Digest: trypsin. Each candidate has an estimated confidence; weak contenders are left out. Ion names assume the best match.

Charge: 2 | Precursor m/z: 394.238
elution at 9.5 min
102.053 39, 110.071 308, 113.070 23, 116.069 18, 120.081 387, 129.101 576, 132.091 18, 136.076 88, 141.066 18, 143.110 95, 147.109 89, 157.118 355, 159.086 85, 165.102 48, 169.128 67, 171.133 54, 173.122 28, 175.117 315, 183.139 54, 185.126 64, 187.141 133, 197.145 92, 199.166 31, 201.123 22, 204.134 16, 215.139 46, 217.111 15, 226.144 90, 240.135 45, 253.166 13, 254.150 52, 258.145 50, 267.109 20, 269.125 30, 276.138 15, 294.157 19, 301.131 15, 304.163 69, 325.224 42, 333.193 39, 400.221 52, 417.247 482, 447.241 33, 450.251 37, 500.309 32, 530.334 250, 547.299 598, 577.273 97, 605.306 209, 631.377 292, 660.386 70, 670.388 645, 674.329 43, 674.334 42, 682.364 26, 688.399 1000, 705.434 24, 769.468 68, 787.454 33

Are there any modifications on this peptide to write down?
No, none to report.

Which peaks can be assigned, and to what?
y1 +R = 175.117; y2 +E = 304.163; y3 +L = 417.247; y4 +I = 530.334; y5 +T = 631.377; y6 +G = 688.399; b3 +VGT = 258.145; y3-NH3 = 400.221; y6-H2O = 670.388; b3-H2O = 240.135; a2 = 129.101; internal TI = 215.139

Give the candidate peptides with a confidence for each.
  VGTILER, probability 99%

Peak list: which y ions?
y1, y2, y3, y4, y5 and y6.

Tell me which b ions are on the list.
b3.